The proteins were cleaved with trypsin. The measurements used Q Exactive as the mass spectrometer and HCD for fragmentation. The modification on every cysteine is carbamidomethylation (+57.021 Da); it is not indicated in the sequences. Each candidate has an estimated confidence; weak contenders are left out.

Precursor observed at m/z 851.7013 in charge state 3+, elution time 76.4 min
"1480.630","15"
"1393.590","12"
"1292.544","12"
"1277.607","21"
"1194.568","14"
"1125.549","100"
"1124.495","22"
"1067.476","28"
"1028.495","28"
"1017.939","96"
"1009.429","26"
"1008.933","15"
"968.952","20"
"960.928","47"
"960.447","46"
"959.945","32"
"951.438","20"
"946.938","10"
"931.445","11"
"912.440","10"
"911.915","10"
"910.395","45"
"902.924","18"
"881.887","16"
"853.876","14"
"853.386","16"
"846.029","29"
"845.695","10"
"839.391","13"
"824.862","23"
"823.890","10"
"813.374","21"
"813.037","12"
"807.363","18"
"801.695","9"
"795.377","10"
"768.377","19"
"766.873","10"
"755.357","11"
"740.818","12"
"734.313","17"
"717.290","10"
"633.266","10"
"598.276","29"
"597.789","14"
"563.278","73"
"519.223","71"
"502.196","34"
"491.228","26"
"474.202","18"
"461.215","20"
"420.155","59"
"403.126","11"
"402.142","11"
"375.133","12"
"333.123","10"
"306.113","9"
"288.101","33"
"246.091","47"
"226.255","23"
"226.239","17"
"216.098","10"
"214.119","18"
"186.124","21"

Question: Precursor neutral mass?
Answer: The value is 2552.082 Da, the product of (m/z − 1.00728) and 3.

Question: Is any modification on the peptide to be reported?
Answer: Yes. Modification(s): phosphorylation on S15.

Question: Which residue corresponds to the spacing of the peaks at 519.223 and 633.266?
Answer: The spacing comes out at 114.043. That corresponds to asparagine (N), residue mass 114.043.

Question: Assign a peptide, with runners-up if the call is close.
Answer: SSMNVNTGGGPASTS(+79.97)PPYGIHHASF
Confidence: secure

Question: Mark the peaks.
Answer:
186.124  internal-NV-CO
214.119  internal-NV
216.098  internal-NT
246.091  internal-MN
288.101  b(3)-H2O
306.113  b(3)
333.123  internal-SMN
402.142  b(4)-H2O
403.126  b(4)-NH3
420.155  b(4)
461.215  y(4)
491.228  a(5)
502.196  b(5)-NH3
519.223  b(5)
563.278  y(10)²⁺
597.789  y(11)-H3PO4²⁺
598.276  y(5)
633.266  b(6)
717.290  b(7)-NH3
734.313  b(7)
740.818  y(13)²⁺
768.377  y(7)
824.862  y(15)²⁺
845.695  parent-H2O³⁺
846.029  parent-NH3³⁺
881.887  y(17)²⁺
910.395  y(18)²⁺
931.445  y(8)
968.952  y(20)-H3PO4²⁺
1008.933  y(20)-H2O²⁺
1009.429  y(20)-NH3²⁺
1017.939  y(20)²⁺
1028.495  y(9)
1067.476  y(21)²⁺
1124.495  y(22)²⁺
1125.549  y(10)
1194.568  y(11)-H3PO4
1292.544  y(11)
1393.590  y(12)
1480.630  y(13)